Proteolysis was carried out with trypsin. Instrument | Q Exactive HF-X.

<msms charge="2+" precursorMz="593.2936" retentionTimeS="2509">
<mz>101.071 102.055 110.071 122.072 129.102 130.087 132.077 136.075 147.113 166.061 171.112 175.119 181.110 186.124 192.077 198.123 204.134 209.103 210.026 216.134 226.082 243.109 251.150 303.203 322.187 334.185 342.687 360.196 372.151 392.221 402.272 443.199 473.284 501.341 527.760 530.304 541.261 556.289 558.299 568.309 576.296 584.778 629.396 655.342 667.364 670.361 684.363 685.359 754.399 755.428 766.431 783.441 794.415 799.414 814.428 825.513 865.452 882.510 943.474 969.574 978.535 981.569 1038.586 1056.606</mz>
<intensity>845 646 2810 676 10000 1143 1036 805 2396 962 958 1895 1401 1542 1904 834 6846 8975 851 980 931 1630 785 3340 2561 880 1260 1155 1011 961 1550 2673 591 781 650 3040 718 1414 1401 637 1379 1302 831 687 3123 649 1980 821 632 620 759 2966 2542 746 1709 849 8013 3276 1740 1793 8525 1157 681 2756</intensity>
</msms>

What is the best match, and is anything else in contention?
1. NQEFHGIQGR (confidence 99%)

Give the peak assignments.
101.071: immonium Q, 102.055: immonium E, 110.071: immonium H, 175.119: y1, 226.082: b2-NH3, 243.109: b2, 334.185: y6++, 360.196: y3, 372.151: b3, 473.284: y4, 527.760: y9-NH3++, 530.304: y5, 584.778: prec-NH3++, 667.364: y6, 814.428: y7, 943.474: y8

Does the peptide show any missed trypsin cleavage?
It has none.

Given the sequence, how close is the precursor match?
By calculation the m/z is 593.2916, which means an error of +3.4 ppm.

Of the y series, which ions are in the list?
y1, y3, y4, y5, y6, y7 and y8.